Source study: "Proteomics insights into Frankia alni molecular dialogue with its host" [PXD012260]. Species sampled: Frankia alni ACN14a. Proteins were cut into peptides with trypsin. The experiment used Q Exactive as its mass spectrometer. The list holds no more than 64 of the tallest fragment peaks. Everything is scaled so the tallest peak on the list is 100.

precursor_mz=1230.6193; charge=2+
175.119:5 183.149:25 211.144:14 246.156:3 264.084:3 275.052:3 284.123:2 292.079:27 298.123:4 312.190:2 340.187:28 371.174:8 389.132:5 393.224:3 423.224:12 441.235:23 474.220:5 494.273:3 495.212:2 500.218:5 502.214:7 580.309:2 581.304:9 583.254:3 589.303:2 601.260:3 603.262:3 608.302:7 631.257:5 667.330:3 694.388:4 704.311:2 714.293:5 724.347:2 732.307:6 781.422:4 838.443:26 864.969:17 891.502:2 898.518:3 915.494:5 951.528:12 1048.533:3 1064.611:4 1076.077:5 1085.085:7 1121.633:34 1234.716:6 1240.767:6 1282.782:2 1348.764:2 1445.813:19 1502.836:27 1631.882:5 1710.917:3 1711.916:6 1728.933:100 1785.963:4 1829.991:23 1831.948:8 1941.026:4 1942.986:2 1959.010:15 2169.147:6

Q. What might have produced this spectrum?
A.
1. MC(cam)PIETPEGPNIGLIGSLSTFAR, confident, 99%

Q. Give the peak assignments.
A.
1728.933,y17
1121.633,y11
340.187,int PIE
292.079,b2
1502.836,y15
838.443,y8
183.149,int PI-28
441.235,int PIET
1829.991,y18
1445.813,y14
864.969,y17^2
1959.010,y19
211.144,int PI
951.528,y9
581.304,y5
371.174,int C(cam)PI
502.214,b4
608.302,int PEGPNI
1085.085,y21^2
732.307,b6
2169.147,y21
1711.916,y17-17
1234.716,y12
1631.882,y16
631.257,b5
714.293,b6-18
915.494,y18^2
389.132,b3
500.218,int C(cam)PIE
1076.077,y21-18^2
175.119,y1
474.220,a4
1064.611,y10
781.422,y7
1941.026,y19-18
694.388,y6
1710.917,y17-18
264.084,a2
494.273,y4
246.156,y2
393.224,y3
667.330,int PIETPE
603.262,a5
704.311,a6
284.123,int PEG
1348.764,y13